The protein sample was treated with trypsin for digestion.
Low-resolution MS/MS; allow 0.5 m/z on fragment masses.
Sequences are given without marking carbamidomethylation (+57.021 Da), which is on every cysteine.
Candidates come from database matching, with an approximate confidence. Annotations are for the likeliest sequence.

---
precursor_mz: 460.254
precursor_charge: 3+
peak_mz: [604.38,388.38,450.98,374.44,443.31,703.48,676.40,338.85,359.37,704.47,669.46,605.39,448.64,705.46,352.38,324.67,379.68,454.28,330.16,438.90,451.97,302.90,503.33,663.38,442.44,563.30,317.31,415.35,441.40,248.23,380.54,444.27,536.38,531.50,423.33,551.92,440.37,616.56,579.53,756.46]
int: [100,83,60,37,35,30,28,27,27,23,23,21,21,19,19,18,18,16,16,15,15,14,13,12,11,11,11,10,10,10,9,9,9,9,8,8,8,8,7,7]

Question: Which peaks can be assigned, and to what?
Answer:
302.90  y5(2+)
317.31  y3
338.85  b5(2+)
352.38  y6(2+)
388.38  b6(2+)
438.90  b7(2+)
503.33  y4
563.30  b4
579.53  b9-H2O(2+)
604.38  y5
605.39  y5 iso1
676.40  b5
703.48  y6

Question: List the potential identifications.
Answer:
#1 YRDQLVTWIGK (prob. 0.99)

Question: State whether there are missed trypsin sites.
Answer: After R2; 1 in total.

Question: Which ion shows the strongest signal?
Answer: m/z 604.38 represents y5, namely the last 5 residues (TWIGK), charge 1+.

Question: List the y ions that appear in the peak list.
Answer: y3, y4, y5 and y6.

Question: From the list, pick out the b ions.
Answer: b4, b5, b6 and b7.